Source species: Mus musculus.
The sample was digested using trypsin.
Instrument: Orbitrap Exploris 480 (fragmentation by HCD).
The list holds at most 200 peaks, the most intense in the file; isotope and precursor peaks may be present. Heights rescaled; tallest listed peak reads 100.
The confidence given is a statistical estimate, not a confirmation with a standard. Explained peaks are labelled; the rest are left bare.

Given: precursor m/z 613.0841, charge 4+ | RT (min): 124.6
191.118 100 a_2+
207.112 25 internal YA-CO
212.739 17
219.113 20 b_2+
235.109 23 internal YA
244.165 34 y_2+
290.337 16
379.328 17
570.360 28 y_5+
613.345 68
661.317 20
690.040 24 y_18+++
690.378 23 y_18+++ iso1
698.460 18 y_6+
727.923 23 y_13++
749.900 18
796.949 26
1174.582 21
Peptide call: AFYAELYHIISSNLEKIVNPK
Estimated probability: 0.90
Mods: none
Molecular formula: C115H177N27O32
Explained intensity: 61%
Measured neutral mass: 2448.307 Da
Stretches of unproven order: A1-F2, A4-H8, I9-E15, I17-N19, P20-K21